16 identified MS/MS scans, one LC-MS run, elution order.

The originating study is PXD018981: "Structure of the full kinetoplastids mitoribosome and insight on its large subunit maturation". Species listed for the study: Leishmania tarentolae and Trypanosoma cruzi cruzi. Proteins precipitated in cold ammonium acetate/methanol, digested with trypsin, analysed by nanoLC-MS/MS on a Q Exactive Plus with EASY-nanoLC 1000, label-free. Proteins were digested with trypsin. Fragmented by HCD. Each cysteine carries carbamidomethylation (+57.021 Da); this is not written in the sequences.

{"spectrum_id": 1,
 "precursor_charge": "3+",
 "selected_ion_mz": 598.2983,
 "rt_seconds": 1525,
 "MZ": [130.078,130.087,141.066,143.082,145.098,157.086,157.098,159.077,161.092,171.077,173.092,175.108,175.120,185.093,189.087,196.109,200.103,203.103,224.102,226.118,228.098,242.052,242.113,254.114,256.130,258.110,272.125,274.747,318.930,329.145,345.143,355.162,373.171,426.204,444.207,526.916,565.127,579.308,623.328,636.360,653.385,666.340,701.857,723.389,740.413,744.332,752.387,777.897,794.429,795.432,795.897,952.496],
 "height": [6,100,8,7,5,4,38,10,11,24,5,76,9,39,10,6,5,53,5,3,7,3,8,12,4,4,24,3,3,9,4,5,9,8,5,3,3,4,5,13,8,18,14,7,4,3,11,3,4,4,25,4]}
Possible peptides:
1. TTSTASSTSSAASPPRQR - highly likely, 90%
Modifications: none
Molecular formula: C70H121N25O30
Mass error: +1.1 ppm
Cleavages seen: 8 of 17
Stretches of unproven order: T8-A12, P14-Q17
Ions assigned:
175.120 → y1
653.385 → y5
740.413 → y6
579.308 → y11^2
666.340 → y13^2
701.857 → y14^2
752.387 → y15^2
795.897 → y16^2
203.103 → b2
636.360 → y5-17
723.389 → y6-17
794.429 → y7-17
952.496 → y9-17
185.093 → b2-18
272.125 → b3-18
373.171 → b4-18
444.207 → b5-18
175.108 → a2
141.066 → internal AS-18
143.082 → internal AA
145.098 → internal TA-28
159.077 → internal AS
161.092 → internal TS-28
171.077 → internal TS-18
173.092 → internal TA
189.087 → internal TS
256.130 → internal ASP

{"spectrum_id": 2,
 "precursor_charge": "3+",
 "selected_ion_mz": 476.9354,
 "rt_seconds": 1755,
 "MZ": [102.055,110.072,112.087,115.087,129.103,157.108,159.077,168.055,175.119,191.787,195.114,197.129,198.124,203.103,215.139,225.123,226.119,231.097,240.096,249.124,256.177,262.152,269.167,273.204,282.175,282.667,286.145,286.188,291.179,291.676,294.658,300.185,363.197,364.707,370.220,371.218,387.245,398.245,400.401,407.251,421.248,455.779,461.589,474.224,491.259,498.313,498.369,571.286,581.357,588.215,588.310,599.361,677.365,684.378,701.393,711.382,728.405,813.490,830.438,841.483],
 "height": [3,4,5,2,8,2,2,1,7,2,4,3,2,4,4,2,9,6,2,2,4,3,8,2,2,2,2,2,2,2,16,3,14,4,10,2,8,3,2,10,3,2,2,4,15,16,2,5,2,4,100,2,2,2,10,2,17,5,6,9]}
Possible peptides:
1. RVNKTELPQTSR - almost certain, 99%
Modifications: none
Molecular formula: C59H105N21O20
Mass error: -0.1 ppm
Cleavages seen: 10 of 11
Stretches of unproven order: R1-V2
Ions assigned:
175.119 → y1
262.152 → y2
363.197 → y3
491.259 → y4
588.310 → y5
294.658 → y5^2
701.393 → y6
830.438 → y7
256.177 → b2
370.220 → b3
498.313 → b4
599.361 → b5
300.185 → b5^2
728.405 → b6
364.707 → b6^2
841.483 → b7
421.248 → b7^2
157.108 → y1-18
571.286 → y5-17
286.145 → y5-17^2
581.357 → b5-18
291.179 → b5-18^2
711.382 → b6-17
813.490 → a7
198.124 → internal PQ-28
203.103 → internal TE-28
226.119 → internal PQ
231.097 → internal TE
102.055 → Imm-E
112.087 → Imm-R-17

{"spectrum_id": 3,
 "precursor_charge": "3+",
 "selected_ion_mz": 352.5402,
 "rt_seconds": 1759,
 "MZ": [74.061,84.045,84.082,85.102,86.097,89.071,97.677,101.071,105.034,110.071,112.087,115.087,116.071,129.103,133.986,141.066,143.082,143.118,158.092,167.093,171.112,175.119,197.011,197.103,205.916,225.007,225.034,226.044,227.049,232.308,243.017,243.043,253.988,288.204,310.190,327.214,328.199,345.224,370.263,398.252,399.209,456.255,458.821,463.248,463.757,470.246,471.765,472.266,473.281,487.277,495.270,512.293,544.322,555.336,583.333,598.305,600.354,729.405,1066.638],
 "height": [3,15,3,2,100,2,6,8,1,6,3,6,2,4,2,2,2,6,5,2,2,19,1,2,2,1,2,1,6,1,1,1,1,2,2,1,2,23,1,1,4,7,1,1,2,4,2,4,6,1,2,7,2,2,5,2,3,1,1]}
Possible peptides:
1. IGRANAQGLR - almost certain, 99%
Modifications: none
Molecular formula: C43H78N18O13
Mass error: -0.8 ppm
Cleavages seen: 9 of 9
Stretches of unproven order: none
Ions assigned:
175.119 → y1
288.204 → y2
345.224 → y3
473.281 → y4
544.322 → y5
729.405 → y7
471.765 → y9^2
171.112 → b2
327.214 → b3
398.252 → b4
512.293 → b5
583.333 → b6
158.092 → y1-17
328.199 → y3-17
456.255 → y4-17
463.248 → y9-17^2
310.190 → b3-17
495.270 → b5-17
143.118 → a2
555.336 → a6
399.209 → internal GRAN
84.045 → Imm-Q-17
86.097 → Imm-L/I
101.071 → Imm-Q
112.087 → Imm-R-17

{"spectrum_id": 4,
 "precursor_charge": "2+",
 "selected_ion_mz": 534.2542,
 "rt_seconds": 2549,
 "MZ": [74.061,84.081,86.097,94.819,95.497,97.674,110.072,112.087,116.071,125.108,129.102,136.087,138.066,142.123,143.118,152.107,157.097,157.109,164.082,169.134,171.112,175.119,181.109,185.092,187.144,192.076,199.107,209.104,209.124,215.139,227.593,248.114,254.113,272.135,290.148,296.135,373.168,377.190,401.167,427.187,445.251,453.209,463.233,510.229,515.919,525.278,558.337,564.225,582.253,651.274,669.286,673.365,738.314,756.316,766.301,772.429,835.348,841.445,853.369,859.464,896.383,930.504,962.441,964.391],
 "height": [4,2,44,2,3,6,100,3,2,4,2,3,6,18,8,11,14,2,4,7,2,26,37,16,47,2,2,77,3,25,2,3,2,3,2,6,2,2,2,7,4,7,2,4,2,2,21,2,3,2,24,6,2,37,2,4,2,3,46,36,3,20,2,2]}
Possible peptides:
1. LTPSSEYDR - almost certain, 99%
Modifications: none
Molecular formula: C45H70N12O18
Mass error: +0.7 ppm
Cleavages seen: 7 of 8
Stretches of unproven order: L1-T2
Ions assigned:
175.119 → y1
290.148 → y2
453.209 → y3
582.253 → y4
669.286 → y5
756.316 → y6
853.369 → y7
427.187 → y7^2
215.139 → b2
157.109 → y1-18
272.135 → y2-18
651.274 → y5-18
187.144 → a2
401.167 → internal PSSE
74.061 → Imm-T
86.097 → Imm-L/I
112.087 → Imm-R-17
Likely interfering peptide: HASVDIGVNR [z=2] - b2 209.104, b3 296.135, y4 445.251, b5 510.229, y5 558.337, y6 673.365, y7 772.429, y8 859.464, y9 930.504

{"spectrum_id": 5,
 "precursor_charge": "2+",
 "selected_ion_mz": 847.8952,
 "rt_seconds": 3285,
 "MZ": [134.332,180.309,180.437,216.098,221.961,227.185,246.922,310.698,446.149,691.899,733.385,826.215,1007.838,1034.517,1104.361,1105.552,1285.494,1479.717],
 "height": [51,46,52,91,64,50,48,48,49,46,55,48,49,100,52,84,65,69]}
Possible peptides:
1. SQGSETASVDVSTSSPR - highly likely, 90%
Modifications: none
Molecular formula: C66H111N21O31
Mass error: +0.2 ppm
Cleavages seen: 4 of 16
Stretches of unproven order: S1-Q2, G3-T6, S8-D10, V11-R17
Ions assigned:
733.385 → y7
1034.517 → y10
1105.552 → y11
1479.717 → y15
216.098 → b2

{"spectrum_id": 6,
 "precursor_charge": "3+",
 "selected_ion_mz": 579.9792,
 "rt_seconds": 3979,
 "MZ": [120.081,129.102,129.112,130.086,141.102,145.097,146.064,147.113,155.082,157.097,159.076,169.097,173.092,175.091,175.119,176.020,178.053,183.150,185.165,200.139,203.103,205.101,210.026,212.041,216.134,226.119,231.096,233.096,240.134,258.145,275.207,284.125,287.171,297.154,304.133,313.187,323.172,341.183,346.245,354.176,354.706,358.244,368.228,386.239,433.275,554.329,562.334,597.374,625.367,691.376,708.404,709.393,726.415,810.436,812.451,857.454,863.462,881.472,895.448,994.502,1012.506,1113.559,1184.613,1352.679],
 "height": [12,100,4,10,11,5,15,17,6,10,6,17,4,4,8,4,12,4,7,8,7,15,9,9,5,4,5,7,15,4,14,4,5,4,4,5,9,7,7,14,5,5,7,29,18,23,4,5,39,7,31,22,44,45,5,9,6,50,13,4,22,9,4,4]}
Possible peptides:
1. KSAVPAATMATEFSAKK - almost certain, 99%
Modifications: none
Molecular formula: C76H128N20O24S
Mass error: +1.5 ppm
Cleavages seen: 13 of 16
Stretches of unproven order: K1-S2, P5-A6, E12-F13
Ions assigned:
147.113 → y1
275.207 → y2
346.245 → y3
433.275 → y4
709.393 → y6
810.436 → y7
881.472 → y8
1012.506 → y9
1113.559 → y10
1352.679 → y13
216.134 → b2
287.171 → b3
386.239 → b4
554.329 → b6
625.367 → b7
313.187 → b7^2
726.415 → b8
857.454 → b9
129.102 → y1-18
130.086 → y1-17
562.334 → y5-18
691.376 → y6-18
863.462 → y8-18
994.502 → y9-18
368.228 → b4-18
708.404 → b8-18
354.706 → b8-18^2
358.244 → a4
597.374 → a7
141.102 → internal PA-28
145.097 → internal AT-28
155.082 → internal AT-18
159.076 → internal SA
169.097 → internal PA
173.092 → internal AT
200.139 → internal AK
203.103 → internal TE-28
205.101 → internal TM-28
231.096 → internal TE
233.096 → internal TM
240.134 → internal PAA
258.145 → internal SAV
304.133 → internal ATM
341.183 → internal PAAT
120.081 → Imm-F

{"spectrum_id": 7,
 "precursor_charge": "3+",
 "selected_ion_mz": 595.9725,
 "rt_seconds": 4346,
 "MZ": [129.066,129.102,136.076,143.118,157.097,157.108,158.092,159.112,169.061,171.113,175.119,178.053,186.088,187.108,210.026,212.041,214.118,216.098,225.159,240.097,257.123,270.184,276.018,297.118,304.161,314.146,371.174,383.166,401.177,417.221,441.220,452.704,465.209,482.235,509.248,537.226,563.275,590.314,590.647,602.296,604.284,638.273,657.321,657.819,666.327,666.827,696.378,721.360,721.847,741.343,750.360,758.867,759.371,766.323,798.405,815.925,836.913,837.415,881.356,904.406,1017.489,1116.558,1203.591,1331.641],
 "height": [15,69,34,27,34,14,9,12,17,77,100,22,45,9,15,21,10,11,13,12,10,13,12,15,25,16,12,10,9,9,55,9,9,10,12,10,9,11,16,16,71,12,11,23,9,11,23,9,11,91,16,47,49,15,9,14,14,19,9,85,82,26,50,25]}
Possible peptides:
1. LGVGQQSVLYHYHER - almost certain, 99%
Modifications: none
Molecular formula: C80H120N24O23
Mass error: -0.1 ppm
Cleavages seen: 13 of 14
Stretches of unproven order: G4-Q5
Ions assigned:
175.119 → y1
304.161 → y2
441.220 → y3
604.284 → y4
741.343 → y5
371.174 → y5^2
904.406 → y6
452.704 → y6^2
1017.489 → y7
509.248 → y7^2
1116.558 → y8
1203.591 → y9
602.296 → y9^2
1331.641 → y10
666.327 → y10^2
758.867 → y12^2
836.913 → y14^2
171.113 → b2
270.184 → b3
157.108 → y1-18
158.092 → y1-17
657.321 → y10-18^2
657.819 → y10-17^2
721.847 → y11-17^2
750.360 → y12-17^2
143.118 → a2
129.102 → internal GV-28
157.097 → internal GV
159.112 → internal SV-28
186.088 → internal GQ
187.108 → internal SV
214.118 → internal GVG
216.098 → internal QS
257.123 → internal QQ
314.146 → internal GQQ
401.177 → internal GQQS
136.076 → Imm-Y
666.827 → y10^2+i
759.371 → y12^2+i
837.415 → y14^2+i

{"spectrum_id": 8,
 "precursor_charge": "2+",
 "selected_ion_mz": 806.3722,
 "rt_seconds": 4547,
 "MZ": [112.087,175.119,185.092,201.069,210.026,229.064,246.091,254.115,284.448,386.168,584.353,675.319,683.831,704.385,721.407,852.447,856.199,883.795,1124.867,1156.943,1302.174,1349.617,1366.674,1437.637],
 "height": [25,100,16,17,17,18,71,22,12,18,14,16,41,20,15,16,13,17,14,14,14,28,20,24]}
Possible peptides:
1. MNPSSNEMGSVFRR - highly likely, 90%
Modifications: none
Molecular formula: C65H106N22O22S2
Mass error: +0.3 ppm
Cleavages seen: 4 of 13
Stretches of unproven order: M1-N2, P3-E7, G9-R13
Ions assigned:
175.119 → y1
721.407 → y6
852.447 → y7
1366.674 → y12
683.831 → y12^2
246.091 → b2
1437.637 → b13
704.385 → y6-17
1349.617 → y12-17
675.319 → y12-17^2
229.064 → b2-17
185.092 → internal PS
386.168 → internal NPSS
112.087 → Imm-R-17

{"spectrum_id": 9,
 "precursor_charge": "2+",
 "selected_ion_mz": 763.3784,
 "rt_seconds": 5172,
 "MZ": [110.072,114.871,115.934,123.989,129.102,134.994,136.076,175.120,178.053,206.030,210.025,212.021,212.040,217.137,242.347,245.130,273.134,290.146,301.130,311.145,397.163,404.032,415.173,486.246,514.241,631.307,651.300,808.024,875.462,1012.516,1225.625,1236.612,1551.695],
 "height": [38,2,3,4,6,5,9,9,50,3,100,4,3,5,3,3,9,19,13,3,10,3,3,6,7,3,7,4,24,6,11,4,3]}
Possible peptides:
1. HYNVHPLIFDDR - almost certain, 99%
Modifications: none
Molecular formula: C70H100N20O19
Mass error: -3.3 ppm
Cleavages seen: 6 of 11
Stretches of unproven order: H1-Y2, P6-D10
Ions assigned:
175.120 → y1
290.146 → y2
875.462 → y7
1012.516 → y8
1225.625 → y10
301.130 → b2
415.173 → b3
514.241 → b4
651.300 → b5
1236.612 → b10
397.163 → b3-18
273.134 → a2
486.246 → a4
110.072 → Imm-H
136.076 → Imm-Y

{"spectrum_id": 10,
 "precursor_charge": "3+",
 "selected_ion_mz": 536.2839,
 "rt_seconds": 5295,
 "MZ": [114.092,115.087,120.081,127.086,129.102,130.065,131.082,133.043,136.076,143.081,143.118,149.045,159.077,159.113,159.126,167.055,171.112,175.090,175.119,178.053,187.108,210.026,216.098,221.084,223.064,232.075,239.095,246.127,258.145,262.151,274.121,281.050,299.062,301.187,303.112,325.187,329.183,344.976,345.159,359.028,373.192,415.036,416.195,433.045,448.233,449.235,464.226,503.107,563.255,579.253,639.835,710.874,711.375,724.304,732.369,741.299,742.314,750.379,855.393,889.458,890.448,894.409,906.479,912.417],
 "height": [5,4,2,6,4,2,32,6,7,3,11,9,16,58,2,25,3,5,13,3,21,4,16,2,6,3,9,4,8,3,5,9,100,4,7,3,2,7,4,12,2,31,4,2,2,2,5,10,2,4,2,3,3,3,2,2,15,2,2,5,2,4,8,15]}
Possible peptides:
1. SVAACLVPESYVRR - highly likely, 90%
Modifications: only the fixed ones
Molecular formula: C69H115N21O21S
Mass error: +0.1 ppm
Cleavages seen: 5 of 13
Stretches of unproven order: S1-V2, C5-V7, P8-R13
Ions assigned:
175.119 → y1
906.479 → y7
639.835 → y10^2
710.874 → y12^2
187.108 → b2
258.145 → b3
329.183 → b4
889.458 → y7-17
159.113 → a2
301.187 → a4
303.112 → internal AAC
345.159 → internal ACL
373.192 → internal CLV
416.195 → internal AACL
732.369 → internal PESYVR
133.043 → Imm-C(cam)
136.076 → Imm-Y
711.375 → y12^2+i

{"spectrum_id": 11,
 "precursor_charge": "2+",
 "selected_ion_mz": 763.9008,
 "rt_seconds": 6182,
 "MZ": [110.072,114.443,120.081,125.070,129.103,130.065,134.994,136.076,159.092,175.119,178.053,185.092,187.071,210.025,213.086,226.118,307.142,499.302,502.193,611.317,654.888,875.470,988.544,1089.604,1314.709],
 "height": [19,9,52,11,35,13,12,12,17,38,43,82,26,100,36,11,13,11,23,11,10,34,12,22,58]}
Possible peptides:
1. DPPQTLYNVNPIR - almost certain, 98%
Modifications: none
Molecular formula: C68H107N19O21
Mass error: -1.2 ppm
Cleavages seen: 6 of 12
Stretches of unproven order: D1-P2, P3-Q4, Y7-V9, N10-I12
Ions assigned:
175.119 → y1
499.302 → y4
875.470 → y7
988.544 → y8
1089.604 → y9
1314.709 → y11
213.086 → b2
185.092 → a2
226.118 → internal PQ
136.076 → Imm-Y

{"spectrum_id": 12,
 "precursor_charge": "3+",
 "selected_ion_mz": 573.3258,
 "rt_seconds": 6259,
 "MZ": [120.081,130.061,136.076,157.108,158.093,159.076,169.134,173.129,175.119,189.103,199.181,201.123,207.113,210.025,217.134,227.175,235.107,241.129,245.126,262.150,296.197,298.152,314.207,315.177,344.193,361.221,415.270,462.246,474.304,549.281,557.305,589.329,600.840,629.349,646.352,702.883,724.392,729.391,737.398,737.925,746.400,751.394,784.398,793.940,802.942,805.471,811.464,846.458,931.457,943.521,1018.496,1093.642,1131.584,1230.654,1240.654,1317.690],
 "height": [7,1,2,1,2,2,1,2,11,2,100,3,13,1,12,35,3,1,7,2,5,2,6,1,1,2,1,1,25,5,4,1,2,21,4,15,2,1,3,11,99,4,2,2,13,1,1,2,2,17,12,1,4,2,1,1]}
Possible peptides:
1. LLSFGTRPVTGDLVSR - almost certain, 99%
Modifications: none
Molecular formula: C76H128N22O23
Mass error: +1.9 ppm
Cleavages seen: 12 of 15
Stretches of unproven order: T6-R7, P8-T10
Ions assigned:
175.119 → y1
262.150 → y2
361.221 → y3
474.304 → y4
589.329 → y5
646.352 → y6
943.521 → y9
600.840 → y11^2
629.349 → y12^2
702.883 → y13^2
746.400 → y14^2
802.942 → y15^2
227.175 → b2
314.207 → b3
157.108 → y1-18
158.093 → y1-17
245.126 → y2-17
344.193 → y3-17
729.391 → y7-18
1240.654 → y12-17
737.398 → y14-18^2
793.940 → y15-18^2
296.197 → b3-18
199.181 → a2
159.076 → internal GT
173.129 → internal LS-28
201.123 → internal LS
207.113 → internal SF-28
235.107 → internal SF
315.177 → internal GTR
462.246 → internal FGTR
120.081 → Imm-F

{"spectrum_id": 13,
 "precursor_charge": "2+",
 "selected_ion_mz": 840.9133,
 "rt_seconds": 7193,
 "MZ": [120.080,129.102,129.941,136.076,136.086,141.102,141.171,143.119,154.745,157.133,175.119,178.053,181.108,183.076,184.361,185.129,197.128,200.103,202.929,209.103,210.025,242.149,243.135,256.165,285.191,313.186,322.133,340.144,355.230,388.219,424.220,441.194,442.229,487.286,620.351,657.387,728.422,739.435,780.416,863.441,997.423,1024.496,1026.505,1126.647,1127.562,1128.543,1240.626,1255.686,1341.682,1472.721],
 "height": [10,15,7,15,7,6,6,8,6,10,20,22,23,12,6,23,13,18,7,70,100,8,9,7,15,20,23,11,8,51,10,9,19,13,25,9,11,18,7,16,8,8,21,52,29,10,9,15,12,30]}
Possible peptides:
1. HAMTITYGADGFQLR - almost certain, 99%
Modifications: none
Molecular formula: C74H113N21O22S
Mass error: +1.8 ppm
Cleavages seen: 8 of 14
Stretches of unproven order: H1-A2, G8-D10, G11-L14
Ions assigned:
175.119 → y1
620.351 → y5
863.441 → y8
1026.505 → y9
1127.562 → y10
1240.626 → y11
1341.682 → y12
1472.721 → y13
209.103 → b2
340.144 → b3
441.194 → b4
322.133 → b3-18
181.108 → a2
120.080 → Imm-F
136.076 → Imm-Y
Likely interfering peptide: IAAGLEPSTLAGIVPSGK [z=2] - b2 185.129, b3 256.165, b4 313.186, y4 388.219, y5 487.286, y12 1126.647, y13 1255.686

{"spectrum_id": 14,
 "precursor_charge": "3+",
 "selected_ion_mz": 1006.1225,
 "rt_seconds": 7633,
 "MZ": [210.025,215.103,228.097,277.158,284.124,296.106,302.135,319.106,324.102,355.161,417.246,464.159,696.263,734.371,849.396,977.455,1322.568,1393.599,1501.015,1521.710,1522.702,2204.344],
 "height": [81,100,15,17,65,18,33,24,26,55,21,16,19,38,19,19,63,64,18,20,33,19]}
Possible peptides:
1. DVSACYLESVEEIKAGCQQDSTELER - highly likely, 90%
Modifications: only the fixed ones
Molecular formula: C123H198N34O50S2
Mass error: +0.6 ppm
Cleavages seen: 10 of 25
Stretches of unproven order: D1-V2, A4-Y6, L7-I13, G16-Q18, S21-E23, L24-R26
Ions assigned:
417.246 → y3
734.371 → y6
849.396 → y7
977.455 → y8
1322.568 → y11
1393.599 → y12
1521.710 → y13
215.103 → b2
302.135 → b3
696.263 → b6
284.124 → b3-18
355.161 → b4-18
296.106 → internal CY-28
319.106 → internal SAC
324.102 → internal CY
1522.702 → y13+i

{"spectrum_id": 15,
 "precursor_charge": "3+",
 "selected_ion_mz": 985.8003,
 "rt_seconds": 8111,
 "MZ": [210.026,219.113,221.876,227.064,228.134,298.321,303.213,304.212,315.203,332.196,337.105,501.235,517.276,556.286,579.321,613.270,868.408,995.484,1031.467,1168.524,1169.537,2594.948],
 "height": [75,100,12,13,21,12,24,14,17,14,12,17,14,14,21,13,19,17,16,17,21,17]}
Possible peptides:
1. FAINSGELAGLGWGPMWHYSSDFERK - highly likely, 90%
Modifications: none
Molecular formula: C136H191N35O38S
Mass error: -0.7 ppm
Cleavages seen: 7 of 25
Stretches of unproven order: F1-A2, N4-W17, S20-D22, F23-E24, R25-K26
Ions assigned:
303.213 → y2
579.321 → y4
868.408 → y7
1031.467 → y8
1168.524 → y9
219.113 → b2
332.196 → b3
228.134 → internal IN
1169.537 → y9+i

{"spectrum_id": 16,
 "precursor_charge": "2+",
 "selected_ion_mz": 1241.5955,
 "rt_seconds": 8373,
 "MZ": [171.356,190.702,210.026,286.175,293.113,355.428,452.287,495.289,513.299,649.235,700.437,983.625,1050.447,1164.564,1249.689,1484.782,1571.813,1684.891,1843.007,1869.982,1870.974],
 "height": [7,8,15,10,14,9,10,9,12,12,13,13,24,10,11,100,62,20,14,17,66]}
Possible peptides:
1. YETDMSALSPCEDGILALEVLR - highly likely, 90%
Modifications: only the fixed ones
Molecular formula: C106H172N26O38S2
Mass error: -0.1 ppm
Cleavages seen: 6 of 21
Stretches of unproven order: Y1-E2, T3-A7, P10-D13, G14-L16, A17-R22
Ions assigned:
700.437 → y6
983.625 → y9
1484.782 → y13
1571.813 → y14
1684.891 → y15
293.113 → b2